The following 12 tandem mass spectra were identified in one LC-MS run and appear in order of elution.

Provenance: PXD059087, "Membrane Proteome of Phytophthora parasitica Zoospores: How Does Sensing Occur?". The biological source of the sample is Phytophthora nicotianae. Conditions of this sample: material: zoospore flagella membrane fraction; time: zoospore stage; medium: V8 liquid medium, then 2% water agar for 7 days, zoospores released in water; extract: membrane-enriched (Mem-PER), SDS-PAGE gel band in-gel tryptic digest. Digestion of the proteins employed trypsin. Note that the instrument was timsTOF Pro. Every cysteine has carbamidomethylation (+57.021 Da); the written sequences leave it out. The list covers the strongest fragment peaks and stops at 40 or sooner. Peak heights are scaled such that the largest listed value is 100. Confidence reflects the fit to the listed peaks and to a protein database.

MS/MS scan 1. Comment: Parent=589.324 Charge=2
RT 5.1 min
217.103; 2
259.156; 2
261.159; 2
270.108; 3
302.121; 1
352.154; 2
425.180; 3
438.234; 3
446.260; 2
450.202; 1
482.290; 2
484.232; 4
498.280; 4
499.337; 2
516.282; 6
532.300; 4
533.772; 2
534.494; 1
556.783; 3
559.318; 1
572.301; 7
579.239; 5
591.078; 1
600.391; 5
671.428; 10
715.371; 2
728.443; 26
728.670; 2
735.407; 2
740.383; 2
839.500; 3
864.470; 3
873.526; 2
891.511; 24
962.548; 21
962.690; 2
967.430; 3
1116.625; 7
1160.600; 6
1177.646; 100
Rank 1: NTAYGATVKPR
Confidence in the match: 0.99
Modifications: none | Bonds covered: 7 of 10 | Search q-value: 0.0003 | Residues whose order the peaks leave open: V8-R11
Identified fragments: 270.108: b3-NH3, 446.260: y8++, 450.202: b4, 499.337: y4, 532.300: y10++, 600.391: y5, 671.428: y6, 728.443: y7, 891.511: y8, 962.548: y9, 1177.646: parent

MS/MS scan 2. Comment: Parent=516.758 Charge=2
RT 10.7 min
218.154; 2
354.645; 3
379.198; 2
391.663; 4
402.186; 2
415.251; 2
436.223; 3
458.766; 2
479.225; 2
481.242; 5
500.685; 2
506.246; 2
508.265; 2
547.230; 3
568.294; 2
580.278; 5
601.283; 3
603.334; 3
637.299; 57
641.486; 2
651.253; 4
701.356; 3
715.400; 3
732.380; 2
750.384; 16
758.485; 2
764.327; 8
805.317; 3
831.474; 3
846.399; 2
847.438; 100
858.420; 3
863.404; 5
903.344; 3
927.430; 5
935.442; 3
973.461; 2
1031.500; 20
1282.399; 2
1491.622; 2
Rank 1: ANPLGGSSMAK
Confidence in the match: 0.90
Modifications: none | Bonds covered: 6 of 10 | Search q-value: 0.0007 | Residues whose order the peaks leave open: G6-S7, S8-K11
Identified fragments: 379.198: b4-NH3, 436.223: y4, 481.242: y10++, 580.278: y6, 637.299: y7, 732.380: y8-H2O, 750.384: y8, 847.438: y9

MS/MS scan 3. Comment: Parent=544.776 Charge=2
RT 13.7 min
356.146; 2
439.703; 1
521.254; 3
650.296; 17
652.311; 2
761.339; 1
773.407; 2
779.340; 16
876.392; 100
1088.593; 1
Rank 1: LVPEESMAGR
Confidence in the match: 0.90
Modifications: none | Bonds covered: 4 of 9 | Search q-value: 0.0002 | Residues whose order the peaks leave open: L1-V2, S6-R10
Identified fragments: 356.146: int. PEE, 521.254: y5, 650.296: y6, 761.339: y7-H2O, 779.340: y7, 876.392: y8

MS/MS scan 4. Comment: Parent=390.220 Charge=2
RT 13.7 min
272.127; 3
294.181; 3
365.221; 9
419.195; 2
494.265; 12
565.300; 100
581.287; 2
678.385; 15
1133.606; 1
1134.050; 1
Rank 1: TIAEAFK
Confidence in the match: 0.98
Modifications: none | Bonds covered: 5 of 6 | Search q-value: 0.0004 | Residues whose order the peaks leave open: F6-K7
Identified fragments: 272.127: int. AEA, 294.181: y2, 365.221: y3, 419.195: int. AEAF, 494.265: y4, 565.300: y5, 678.385: y6

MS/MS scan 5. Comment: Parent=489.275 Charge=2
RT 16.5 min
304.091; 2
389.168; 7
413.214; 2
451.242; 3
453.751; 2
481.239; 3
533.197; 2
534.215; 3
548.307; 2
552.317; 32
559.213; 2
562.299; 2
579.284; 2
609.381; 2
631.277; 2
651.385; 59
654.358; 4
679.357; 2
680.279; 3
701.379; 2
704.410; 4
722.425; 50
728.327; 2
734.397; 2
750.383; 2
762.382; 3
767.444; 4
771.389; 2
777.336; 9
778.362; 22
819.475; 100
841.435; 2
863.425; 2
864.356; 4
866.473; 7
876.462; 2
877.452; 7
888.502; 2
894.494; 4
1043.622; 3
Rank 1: ASPAVTLYR
Confidence in the match: 0.99
Modifications: none | Bonds covered: 4 of 8 | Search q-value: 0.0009 | Residues whose order the peaks leave open: A1-S2, T6-R9
Identified fragments: 552.317: y4, 651.385: y5, 704.410: y6-H2O, 722.425: y6, 819.475: y7, 888.502: y8-H2O

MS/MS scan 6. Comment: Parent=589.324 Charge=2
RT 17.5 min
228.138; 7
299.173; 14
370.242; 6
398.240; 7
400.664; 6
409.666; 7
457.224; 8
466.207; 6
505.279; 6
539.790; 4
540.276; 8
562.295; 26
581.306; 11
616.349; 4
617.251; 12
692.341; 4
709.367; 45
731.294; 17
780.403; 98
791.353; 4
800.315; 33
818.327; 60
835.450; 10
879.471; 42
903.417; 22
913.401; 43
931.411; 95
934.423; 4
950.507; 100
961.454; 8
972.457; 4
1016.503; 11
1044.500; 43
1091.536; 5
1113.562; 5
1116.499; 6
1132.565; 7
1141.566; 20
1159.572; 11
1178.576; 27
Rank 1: VQAVAFGGSVSR
Confidence in the match: 0.99
Modifications: none | Bonds covered: 7 of 11 | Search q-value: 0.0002 | Residues whose order the peaks leave open: G8-R12
Identified fragments: 228.138: b2, 299.173: b3, 398.240: b4, 505.279: y5, 539.790: y11++, 562.295: y6, 616.349: b6, 692.341: y7-NH3, 709.367: y7, 780.403: y8, 879.471: y9, 950.507: y10

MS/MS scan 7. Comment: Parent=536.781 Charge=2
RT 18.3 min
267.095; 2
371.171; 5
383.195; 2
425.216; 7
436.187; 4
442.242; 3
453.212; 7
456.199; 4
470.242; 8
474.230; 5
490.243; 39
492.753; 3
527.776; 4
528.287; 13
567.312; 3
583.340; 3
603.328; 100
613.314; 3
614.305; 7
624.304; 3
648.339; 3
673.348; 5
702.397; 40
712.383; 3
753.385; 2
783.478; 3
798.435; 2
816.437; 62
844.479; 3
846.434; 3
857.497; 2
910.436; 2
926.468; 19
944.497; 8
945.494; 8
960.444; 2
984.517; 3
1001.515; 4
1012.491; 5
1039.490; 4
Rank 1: AGQNVLWER
Confidence in the match: 0.99
Modifications: none | Bonds covered: 6 of 8 | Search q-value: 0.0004 | Residues whose order the peaks leave open: W7-R9
Identified fragments: 371.171: b4, 442.242: a5, 453.212: b5-NH3, 470.242: b5, 490.243: y3, 492.753: y8-NH3++, 527.776: parent-H2O++, 528.287: int. VLWE, 603.328: y4, 702.397: y5, 798.435: y6-H2O, 816.437: y6, 944.497: y7, 945.494: y7 13C, 1001.515: y8

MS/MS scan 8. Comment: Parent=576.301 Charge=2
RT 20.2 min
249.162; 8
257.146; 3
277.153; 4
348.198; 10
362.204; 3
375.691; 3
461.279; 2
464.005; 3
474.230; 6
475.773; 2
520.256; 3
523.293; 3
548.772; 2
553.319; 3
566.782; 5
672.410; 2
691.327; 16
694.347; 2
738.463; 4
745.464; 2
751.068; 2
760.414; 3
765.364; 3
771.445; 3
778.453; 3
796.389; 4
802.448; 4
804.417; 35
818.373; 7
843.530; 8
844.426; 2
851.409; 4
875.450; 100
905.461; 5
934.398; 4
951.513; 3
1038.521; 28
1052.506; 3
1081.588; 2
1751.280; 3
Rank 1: IYALDDVSQK
Confidence in the match: 0.99
Modifications: none | Bonds covered: 6 of 9 | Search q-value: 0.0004 | Residues whose order the peaks leave open: S8-K10
Identified fragments: 249.162: a2, 277.153: b2, 348.198: b3, 362.204: y3, 461.279: b4, 691.327: b6, 804.417: y7, 875.450: y8, 1038.521: y9

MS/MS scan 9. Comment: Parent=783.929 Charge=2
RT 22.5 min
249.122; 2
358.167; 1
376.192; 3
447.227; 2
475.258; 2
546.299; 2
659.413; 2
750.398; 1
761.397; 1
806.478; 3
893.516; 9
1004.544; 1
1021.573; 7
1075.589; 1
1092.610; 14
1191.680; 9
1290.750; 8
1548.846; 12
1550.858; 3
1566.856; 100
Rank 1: EFVVAQSFTSKPVK
Confidence in the match: 0.99
Modifications: none | Bonds covered: 7 of 13 | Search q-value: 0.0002 | Residues whose order the peaks leave open: E1-F2, T9-K14
Identified fragments: 249.122: a2, 376.192: b3, 475.258: b4, 546.299: b5, 659.413: y6, 806.478: y7, 893.516: y8, 1004.544: y9-NH3, 1021.573: y9, 1075.589: y10-NH3, 1092.610: y10, 1191.680: y11, 1290.750: y12, 1566.856: parent

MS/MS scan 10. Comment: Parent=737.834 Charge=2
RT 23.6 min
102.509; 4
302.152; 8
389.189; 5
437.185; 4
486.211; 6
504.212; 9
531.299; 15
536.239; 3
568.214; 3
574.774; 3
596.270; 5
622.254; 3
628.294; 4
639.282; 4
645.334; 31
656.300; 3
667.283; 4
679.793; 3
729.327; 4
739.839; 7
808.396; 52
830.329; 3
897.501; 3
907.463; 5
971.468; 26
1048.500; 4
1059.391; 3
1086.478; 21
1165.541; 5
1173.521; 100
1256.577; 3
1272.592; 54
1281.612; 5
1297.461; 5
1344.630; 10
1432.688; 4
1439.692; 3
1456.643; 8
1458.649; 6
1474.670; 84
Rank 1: MAVSDYYNDQIR
Confidence in the match: 0.99
Modifications: none | Bonds covered: 8 of 11 | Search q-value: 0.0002 | Residues whose order the peaks leave open: M1-A2, Q10-R12
Identified fragments: 302.152: b3, 389.189: b4, 486.211: b5-H2O, 504.212: b5, 531.299: y4, 628.294: y5-NH3, 639.282: a6, 645.334: y5, 667.283: b6, 729.327: parent-NH3++, 808.396: y6, 830.329: b7, 971.468: y7, 1059.391: b9, 1086.478: y8, 1173.521: y9, 1272.592: y10, 1474.670: parent

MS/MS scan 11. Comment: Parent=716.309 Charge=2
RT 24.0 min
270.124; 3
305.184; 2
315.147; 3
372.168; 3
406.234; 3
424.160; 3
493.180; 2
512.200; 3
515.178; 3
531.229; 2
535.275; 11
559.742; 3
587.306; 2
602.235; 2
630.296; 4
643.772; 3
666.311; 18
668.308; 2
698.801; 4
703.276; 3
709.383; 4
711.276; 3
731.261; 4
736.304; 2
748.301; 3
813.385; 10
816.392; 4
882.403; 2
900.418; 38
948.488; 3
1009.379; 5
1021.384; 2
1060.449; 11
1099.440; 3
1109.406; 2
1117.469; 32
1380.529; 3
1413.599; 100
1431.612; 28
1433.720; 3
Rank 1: QWGCSFMETSAK
Confidence in the match: 0.99
Modifications: only the fixed ones | Bonds covered: 8 of 11 | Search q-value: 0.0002 | Protein's organism: Phytophthora nicotianae | Residues whose order the peaks leave open: Q1-W2, S10-K12
Identified fragments: 305.184: y3, 315.147: b2, 372.168: b3, 406.234: y4, 515.178: b4-NH3, 535.275: y5, 643.772: y11-NH3++, 666.311: y6, 813.385: y7, 882.403: y8-H2O, 900.418: y8, 1060.449: y9, 1117.469: y10, 1431.612: parent

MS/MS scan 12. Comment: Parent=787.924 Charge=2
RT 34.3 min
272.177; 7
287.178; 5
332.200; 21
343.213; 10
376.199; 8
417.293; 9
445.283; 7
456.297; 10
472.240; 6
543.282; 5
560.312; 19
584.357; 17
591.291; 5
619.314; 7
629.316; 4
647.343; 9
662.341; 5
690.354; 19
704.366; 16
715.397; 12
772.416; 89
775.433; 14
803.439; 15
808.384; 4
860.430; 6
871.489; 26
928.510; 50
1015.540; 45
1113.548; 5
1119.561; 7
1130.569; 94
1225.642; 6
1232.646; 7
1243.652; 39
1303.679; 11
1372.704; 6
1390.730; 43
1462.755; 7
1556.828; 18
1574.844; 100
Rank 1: LAFIDSGVGMQLAPR
Confidence in the match: 0.99
Modifications: none | Bonds covered: 12 of 14 | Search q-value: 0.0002 | Protein's organism: Phytophthora nicotianae | Residues whose order the peaks leave open: L1-A2, P14-R15
Identified fragments: 272.177: y2, 332.200: b3, 343.213: y3, 445.283: b4, 456.297: y4, 560.312: b5, 584.357: y5, 647.343: b6, 704.366: b7, 715.397: y6, 772.416: y7, 803.439: b8, 871.489: y8, 928.510: y9, 1015.540: y10, 1113.548: y11-NH3, 1119.561: b11, 1130.569: y11, 1225.642: y12-H2O, 1232.646: b12, 1243.652: y12, 1303.679: b13, 1372.704: y13-H2O, 1390.730: y13, 1574.844: parent